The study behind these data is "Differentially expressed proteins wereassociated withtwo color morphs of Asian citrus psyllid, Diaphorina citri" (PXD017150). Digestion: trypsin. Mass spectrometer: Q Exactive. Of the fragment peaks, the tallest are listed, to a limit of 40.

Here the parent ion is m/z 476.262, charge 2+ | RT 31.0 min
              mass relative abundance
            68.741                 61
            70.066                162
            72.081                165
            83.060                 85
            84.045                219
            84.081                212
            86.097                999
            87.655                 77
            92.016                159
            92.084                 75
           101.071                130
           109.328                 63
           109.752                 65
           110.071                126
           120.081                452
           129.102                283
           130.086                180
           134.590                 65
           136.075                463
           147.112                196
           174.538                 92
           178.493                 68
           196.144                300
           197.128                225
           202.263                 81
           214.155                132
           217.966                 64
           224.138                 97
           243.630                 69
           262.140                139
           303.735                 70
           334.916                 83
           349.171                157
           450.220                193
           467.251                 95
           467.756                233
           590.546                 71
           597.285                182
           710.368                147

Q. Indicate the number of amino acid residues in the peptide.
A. Number of residues: 8.

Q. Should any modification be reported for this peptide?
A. No, none.

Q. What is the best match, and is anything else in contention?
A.
  QLLFTSDK, confident

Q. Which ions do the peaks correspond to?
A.
147.112,y1 +K
262.140,y2 +D
349.171,y3 +S
450.220,y4 +T
597.285,y5 +F
710.368,y6 +L
129.102,y1-H2O
130.086,y1-NH3
224.138,b2-H2O
101.071,a1
214.155,a2
467.251,precursor-H2O^2+
84.045,imm(Q-NH3)
84.081,imm(K-NH3)
86.097,imm(L/I)
120.081,imm(F)